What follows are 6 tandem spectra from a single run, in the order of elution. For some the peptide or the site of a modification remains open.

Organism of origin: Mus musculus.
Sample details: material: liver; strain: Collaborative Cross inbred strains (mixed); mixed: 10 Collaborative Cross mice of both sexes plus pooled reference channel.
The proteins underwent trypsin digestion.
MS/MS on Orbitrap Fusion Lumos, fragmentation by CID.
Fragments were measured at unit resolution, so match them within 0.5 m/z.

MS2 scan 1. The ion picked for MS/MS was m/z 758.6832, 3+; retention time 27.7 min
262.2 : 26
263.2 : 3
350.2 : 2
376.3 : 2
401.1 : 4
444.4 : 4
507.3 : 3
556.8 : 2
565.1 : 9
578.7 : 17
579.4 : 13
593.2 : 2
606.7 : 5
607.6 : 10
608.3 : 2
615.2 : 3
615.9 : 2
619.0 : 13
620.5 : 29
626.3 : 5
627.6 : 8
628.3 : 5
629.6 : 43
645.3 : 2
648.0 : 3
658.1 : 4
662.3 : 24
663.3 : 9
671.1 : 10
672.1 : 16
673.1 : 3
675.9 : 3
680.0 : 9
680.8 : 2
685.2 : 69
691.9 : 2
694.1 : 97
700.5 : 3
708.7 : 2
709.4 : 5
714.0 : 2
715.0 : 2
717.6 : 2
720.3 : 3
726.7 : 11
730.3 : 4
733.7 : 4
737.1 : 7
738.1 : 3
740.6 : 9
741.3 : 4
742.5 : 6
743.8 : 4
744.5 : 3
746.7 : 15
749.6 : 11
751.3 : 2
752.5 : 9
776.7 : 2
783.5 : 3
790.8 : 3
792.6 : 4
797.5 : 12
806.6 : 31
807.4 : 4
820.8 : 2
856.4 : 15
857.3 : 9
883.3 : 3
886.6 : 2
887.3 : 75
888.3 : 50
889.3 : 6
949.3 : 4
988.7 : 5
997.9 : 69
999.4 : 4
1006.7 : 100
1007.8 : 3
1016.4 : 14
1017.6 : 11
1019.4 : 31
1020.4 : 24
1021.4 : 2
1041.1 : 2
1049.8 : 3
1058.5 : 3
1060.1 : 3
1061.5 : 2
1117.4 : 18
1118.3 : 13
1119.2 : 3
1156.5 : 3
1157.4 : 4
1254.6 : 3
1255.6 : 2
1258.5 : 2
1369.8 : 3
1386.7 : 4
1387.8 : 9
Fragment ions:
262.2: y2 +SR
662.3: y6
887.3: y8 +PQ
444.4: y8^2
1016.4: y9 +E
1117.4: y10 +T
1254.6: y11 +H
709.4: y12^2 +Y
790.8: y13^2 +Y
507.3: b2 +[TMT6plex]-YN
856.4: b4 +WY
1019.4: b5 +Y
1156.5: b6 +H
578.7: b6^2
629.6: b7^2 +T
1386.7: b8 +E
694.1: b8^2
742.5: b9^2 +P
806.6: b10^2 +Q
1006.7: b14^2
619.0: y11-H2O^2
797.5: b10-H2O^2
752.5: p-H2O^3
663.3: y6+i
857.3: b4+i
888.3: y8+i
1020.4: b5+i
1118.3: y10+i
1255.6: y11+i
Match: [TMT6plex]-YNWYYHTEPQPGMDSR at M+1
Match confidence: very strong, 99%
Modified residues: a TMT 6/10/11-plex tag on the N-terminus
Calculated monoisotopic mass: 2272.0210 Da
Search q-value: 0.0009
Protein's organism: Mus musculus

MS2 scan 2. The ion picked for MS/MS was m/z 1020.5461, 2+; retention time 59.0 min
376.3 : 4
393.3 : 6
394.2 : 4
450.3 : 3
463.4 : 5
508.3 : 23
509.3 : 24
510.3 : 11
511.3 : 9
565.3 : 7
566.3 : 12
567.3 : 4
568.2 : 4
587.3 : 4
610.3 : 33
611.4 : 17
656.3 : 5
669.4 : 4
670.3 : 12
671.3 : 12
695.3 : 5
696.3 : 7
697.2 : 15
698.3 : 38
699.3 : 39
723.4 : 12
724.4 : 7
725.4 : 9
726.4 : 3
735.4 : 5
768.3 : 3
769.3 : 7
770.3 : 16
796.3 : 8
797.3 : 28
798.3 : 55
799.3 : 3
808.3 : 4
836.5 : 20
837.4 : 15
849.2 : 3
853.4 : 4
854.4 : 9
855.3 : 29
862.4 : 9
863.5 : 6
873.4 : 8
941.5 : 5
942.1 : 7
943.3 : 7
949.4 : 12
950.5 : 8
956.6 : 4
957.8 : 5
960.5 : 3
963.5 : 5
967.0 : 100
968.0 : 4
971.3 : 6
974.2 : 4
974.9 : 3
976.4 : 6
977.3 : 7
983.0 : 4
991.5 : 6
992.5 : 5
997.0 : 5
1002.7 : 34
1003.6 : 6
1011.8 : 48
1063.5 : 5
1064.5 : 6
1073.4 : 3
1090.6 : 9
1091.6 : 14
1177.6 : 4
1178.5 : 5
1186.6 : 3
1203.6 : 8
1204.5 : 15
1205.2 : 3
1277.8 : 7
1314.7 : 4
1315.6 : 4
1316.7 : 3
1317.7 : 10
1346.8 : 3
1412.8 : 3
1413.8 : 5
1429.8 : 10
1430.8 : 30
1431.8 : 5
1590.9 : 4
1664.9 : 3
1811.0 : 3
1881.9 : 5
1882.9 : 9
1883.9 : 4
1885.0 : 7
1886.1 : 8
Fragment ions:
376.3: y1 +K[TMT6plex]
463.4: y2 +S
610.3: y3 +F
725.4: y4 +D
862.4: y5 +H
976.4: y6 +N
1090.6: y7 +N
1203.6: y8 +I
1429.8: y10 +LI
450.3: b2 +[TMT6plex]-GY
723.4: b4 +C[Carbamidomethyl]L
836.5: b5 +I
949.4: b6 +I
1063.5: b7 +N
1177.6: b8 +N
1314.7: b9 +H
1073.4: y7-NH3
1186.6: y8-NH3
695.3: a4
1011.8: p-NH3^2
611.4: y3+i
724.4: b4+i
726.4: y4+i
950.5: b6+i
1315.6: b9+i
Match: [TMT6plex]-GYC[Carbamidomethyl]LIINNHDFSK[TMT6plex] at M+1
Match confidence: very strong, 98%
Modified residues: a TMT 6/10/11-plex tag on the N-terminus, carbamidomethylation on C3 and a TMT 6/10/11-plex tag on K13
Calculated monoisotopic mass: 2038.0712 Da
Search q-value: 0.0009
Protein's organism: Mus musculus

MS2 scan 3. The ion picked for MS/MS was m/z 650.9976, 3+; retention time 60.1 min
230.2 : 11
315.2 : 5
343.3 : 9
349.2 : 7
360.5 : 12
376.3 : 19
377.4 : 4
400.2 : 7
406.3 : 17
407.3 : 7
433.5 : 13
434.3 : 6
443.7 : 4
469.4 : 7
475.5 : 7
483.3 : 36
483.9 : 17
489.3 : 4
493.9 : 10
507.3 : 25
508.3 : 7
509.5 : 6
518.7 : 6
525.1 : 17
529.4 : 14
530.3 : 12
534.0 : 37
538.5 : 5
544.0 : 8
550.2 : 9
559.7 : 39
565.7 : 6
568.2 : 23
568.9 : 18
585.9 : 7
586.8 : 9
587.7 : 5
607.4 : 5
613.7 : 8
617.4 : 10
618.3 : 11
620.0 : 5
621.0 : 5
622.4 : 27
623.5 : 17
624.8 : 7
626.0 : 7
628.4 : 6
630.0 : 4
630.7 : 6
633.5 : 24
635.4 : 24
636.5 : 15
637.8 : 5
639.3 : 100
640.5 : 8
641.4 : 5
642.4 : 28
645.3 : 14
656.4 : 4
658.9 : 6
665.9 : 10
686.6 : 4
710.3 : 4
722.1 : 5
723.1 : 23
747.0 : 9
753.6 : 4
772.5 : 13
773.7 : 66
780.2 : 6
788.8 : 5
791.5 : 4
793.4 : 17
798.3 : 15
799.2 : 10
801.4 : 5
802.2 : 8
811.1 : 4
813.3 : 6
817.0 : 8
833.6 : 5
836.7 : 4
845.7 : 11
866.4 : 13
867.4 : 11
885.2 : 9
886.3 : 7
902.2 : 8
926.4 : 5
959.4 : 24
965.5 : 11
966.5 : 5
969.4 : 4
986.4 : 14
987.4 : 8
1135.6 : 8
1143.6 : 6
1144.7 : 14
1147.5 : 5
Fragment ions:
349.2: y3 +SSR
406.3: y4 +G
507.3: y5 +T
635.4: y6 +Q
798.3: y7 +Y
986.4: y9 +TS
493.9: y9^2
622.4: b4
866.4: b6 +PF
965.5: b7 +V
483.3: b7^2
534.0: b8^2 +T
658.9: b10^2 +SY
723.1: b11^2 +Q
773.7: b12^2 +T
802.2: b13^2 +G
845.7: b14^2 +S
489.3: y5-H2O
618.3: y6-NH3
1135.6: b9-H2O
376.3: a2
645.3: p-H2O^3
407.3: y4+i
508.3: y5+i
966.5: b7+i
987.4: y9+i
Match: [TMT6plex]-SSAFPFVTSYQTGSSR
Match confidence: very strong, 99%
Modified residues: a TMT 6/10/11-plex tag on the N-terminus
Calculated monoisotopic mass: 1949.9686 Da
Precursor error: +1.2 ppm
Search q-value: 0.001

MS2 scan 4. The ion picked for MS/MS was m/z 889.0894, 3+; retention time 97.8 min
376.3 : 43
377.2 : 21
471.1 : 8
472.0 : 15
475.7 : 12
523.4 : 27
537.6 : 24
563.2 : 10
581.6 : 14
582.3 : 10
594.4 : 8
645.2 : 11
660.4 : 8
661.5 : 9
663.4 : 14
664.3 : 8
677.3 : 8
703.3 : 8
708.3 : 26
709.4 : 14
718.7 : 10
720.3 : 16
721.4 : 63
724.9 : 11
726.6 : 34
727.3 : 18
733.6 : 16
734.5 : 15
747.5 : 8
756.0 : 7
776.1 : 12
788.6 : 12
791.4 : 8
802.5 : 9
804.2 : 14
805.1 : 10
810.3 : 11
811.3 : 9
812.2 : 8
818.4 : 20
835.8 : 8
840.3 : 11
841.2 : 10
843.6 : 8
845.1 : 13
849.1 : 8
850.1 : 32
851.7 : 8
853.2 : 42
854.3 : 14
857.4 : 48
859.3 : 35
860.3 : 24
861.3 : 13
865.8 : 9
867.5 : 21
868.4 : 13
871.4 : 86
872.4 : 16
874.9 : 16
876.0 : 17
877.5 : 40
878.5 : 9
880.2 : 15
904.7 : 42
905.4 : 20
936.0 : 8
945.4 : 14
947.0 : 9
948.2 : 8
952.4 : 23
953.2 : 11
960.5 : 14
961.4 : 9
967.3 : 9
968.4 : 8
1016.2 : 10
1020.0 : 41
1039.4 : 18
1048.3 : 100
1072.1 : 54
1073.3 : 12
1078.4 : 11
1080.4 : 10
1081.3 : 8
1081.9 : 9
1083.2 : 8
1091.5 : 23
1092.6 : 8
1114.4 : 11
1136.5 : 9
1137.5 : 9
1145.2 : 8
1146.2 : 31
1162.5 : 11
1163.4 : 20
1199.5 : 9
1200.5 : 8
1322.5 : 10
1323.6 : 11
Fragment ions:
376.3: y1 +K[TMT6plex]
523.4: y2 +F
594.4: y3 +A
952.4: y6 +NEN[Deamidated]
1039.4: y7 +S
1199.5: y8 +C[Carbamidomethyl]
853.2: y13^2
1091.5: b8
1322.5: b10 +AC[Carbamidomethyl]
857.4: b14^2
1072.1: b18^2
960.5: b7 or y15^2
953.2: y6+i
1092.6: b8+i
Match: [TMT6plex]-GMSQLITMAC[Carbamidomethyl]GSC[Carbamidomethyl]SNEN[Deamidated]AFK[TMT6plex]
Match confidence: weak, 55%
Could also be: [TMT6plex]-GMSQLITMAC[Carbamidomethyl]GSC[Carbamidomethyl]SN[Deamidated]ENAFK[TMT6plex] [weak, 45%]
Protein's organism: Mus musculus

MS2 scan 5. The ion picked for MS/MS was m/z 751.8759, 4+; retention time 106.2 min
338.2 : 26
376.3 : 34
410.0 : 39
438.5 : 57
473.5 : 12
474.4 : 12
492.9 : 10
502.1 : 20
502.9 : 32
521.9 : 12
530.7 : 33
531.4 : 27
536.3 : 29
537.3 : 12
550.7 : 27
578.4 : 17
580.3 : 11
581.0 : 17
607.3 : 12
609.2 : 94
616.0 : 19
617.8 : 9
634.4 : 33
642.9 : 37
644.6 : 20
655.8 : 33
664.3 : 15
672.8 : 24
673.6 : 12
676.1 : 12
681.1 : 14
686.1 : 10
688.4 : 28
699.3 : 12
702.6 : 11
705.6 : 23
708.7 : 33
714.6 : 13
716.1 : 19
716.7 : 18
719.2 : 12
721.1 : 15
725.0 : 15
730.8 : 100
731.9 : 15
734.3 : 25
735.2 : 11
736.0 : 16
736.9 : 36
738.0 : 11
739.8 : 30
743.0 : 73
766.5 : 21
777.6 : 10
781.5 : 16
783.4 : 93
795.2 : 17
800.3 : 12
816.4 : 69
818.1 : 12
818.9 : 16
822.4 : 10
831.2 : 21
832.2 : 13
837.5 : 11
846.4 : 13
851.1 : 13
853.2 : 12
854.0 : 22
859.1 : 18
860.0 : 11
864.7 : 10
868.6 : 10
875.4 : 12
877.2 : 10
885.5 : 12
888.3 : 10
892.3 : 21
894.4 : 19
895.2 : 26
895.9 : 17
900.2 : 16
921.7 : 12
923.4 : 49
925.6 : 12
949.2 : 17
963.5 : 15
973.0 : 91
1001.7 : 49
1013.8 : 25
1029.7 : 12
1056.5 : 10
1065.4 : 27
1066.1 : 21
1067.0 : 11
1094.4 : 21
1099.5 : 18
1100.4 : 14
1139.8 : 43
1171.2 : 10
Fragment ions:
376.3: y1 +K[TMT6plex]
536.3: y2 +C[Carbamidomethyl]
607.3: y3 +A
664.3: y4 +G
410.0: y6^2 +PG
875.4: y7 +G
438.5: y7^2
644.6: y13^2
708.7: y14^2 +E
831.2: y16^2 +ED
1099.5: b8
859.1: b13^2
894.4: b14^2 +A
923.4: b15^2 +G
1029.7: b18^2 +VGG
766.5: y15^2 or b5-H2O
537.3: y2+i
1100.4: b8+i
Match: [TMT6plex]-LQEALDAEMLEDEAGVGGAGPGGAC[Carbamidomethyl]K[TMT6plex] at M+1
Match confidence: weak, 50%
Could also be: [TMT6plex]-LQ[Deamidated]EALDAEMLEDEAGVGGAGPGGAC[Carbamidomethyl]K[TMT6plex] [very weak, 30%]

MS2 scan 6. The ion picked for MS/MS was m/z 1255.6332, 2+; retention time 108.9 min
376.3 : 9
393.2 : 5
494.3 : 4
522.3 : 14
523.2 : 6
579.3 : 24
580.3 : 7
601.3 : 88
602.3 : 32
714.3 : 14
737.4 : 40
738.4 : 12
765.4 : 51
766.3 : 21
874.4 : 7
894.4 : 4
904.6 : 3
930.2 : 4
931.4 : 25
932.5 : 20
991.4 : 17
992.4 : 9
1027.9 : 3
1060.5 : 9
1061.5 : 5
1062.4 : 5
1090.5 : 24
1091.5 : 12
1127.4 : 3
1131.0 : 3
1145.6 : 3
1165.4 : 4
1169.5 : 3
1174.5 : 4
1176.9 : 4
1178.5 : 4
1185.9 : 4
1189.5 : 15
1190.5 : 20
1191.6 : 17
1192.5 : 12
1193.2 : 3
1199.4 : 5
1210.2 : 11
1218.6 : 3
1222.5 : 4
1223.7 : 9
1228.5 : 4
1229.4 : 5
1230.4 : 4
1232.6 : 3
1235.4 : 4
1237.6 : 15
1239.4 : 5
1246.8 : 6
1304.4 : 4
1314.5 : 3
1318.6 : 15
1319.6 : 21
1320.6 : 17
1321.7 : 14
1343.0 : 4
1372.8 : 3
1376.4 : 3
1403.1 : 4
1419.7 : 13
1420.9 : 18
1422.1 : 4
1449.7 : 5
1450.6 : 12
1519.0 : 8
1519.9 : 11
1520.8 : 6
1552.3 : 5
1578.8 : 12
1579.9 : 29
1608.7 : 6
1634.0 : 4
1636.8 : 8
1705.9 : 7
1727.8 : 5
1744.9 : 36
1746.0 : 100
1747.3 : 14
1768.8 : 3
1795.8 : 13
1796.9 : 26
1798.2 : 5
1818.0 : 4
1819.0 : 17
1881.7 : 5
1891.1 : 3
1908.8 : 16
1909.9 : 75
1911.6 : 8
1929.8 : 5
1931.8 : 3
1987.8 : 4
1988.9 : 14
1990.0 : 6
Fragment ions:
376.3: y1 +K[TMT6plex]
601.3: y3 +PQ
714.3: y4 +I
874.4: y5 +C[Carbamidomethyl]
931.4: y6 +G
1060.5: y7 +E
1191.6: y8 +M
1320.6: y9 +E
1419.7: y10 +V
1744.9: y13 +PEV
393.2: b1 +[TMT6plex]-Y
522.3: b2 +E
579.3: b3 +G
765.4: b4 +W
991.4: b6 +PE
1090.5: b7 +V
1189.5: b8 +V
1318.6: b9 +E
1449.7: b10 +M
1578.8: b11 +E
1795.8: b13 +GC[Carbamidomethyl]
1908.8: b14 +I
1174.5: y8-NH3
1727.8: y13-NH3
494.3: a2
737.4: a4
523.2: b2+i
580.3: b3+i
602.3: y3+i
766.3: b4+i
992.4: b6+i
1061.5: y7+i
1091.5: b7+i
1192.5: y8+i
1321.7: y9+i
Match: [TMT6plex]-YEGWPEVVEMEGC[Carbamidomethyl]IPQK[TMT6plex] at M+1
Match confidence: very strong, 99%
Modified residues: a TMT 6/10/11-plex tag on the N-terminus, carbamidomethylation on C13 and a TMT 6/10/11-plex tag on K17
Calculated monoisotopic mass: 2508.2435 Da
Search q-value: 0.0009
Protein's organism: Mus musculus